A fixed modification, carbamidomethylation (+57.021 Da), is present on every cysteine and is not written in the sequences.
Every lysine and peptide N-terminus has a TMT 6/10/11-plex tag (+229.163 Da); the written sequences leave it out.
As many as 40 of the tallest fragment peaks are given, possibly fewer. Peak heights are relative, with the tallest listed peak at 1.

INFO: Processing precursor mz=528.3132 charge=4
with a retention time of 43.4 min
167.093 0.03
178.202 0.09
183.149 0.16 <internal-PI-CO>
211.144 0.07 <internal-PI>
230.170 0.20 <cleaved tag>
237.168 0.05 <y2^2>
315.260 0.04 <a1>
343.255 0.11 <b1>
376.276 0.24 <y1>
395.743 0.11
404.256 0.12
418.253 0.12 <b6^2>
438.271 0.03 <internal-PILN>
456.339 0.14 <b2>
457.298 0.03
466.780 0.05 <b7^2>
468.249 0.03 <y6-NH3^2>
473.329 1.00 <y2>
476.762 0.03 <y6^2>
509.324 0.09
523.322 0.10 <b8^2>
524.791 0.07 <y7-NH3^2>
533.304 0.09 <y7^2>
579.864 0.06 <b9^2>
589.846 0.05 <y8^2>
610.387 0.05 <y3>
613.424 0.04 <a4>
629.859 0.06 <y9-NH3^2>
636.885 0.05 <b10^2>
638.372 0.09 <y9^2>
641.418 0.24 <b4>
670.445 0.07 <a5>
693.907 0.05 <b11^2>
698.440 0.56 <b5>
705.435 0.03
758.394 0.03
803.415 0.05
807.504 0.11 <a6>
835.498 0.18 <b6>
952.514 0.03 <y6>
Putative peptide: LLANGHPILNNNHPK
Estimated confidence: 99%
Close rivals: -
PTMs: only the fixed ones; Elemental formula: C89[13C]8H158N26[15N]2O24; Theoretical neutral mass: 2109.2213 Da; Backbone bonds with an ion: 13 of 14; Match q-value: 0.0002; Source protein: Ceramide synthase 2 (Cers2, Q924Z4); Protein's organism: Mus musculus; Residues whose order the peaks leave open: A3-N4

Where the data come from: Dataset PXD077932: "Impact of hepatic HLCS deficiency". The material is from Mus musculus. Study of how liver-specific loss of the biotin ligase Hlcs, which removes all biotin-dependent carboxylation, changes the liver proteome. Livers of 24 h fasted Hlcs floxed mice injected with eGFP (control) or iCre virus were pooled in one TMT 10-plex set and fractionated into 24 fractions. Sample details: run type: fraction series; material: liver; genotype: Hlcs floxed; time: 24 h fasted; tmt mix: eGFP-injected control and iCre-injected Hlcs liver knockout; fraction: 12. Proteins were cut into peptides with trypsin. Instrument: Orbitrap Fusion Lumos; fragmentation: HCD.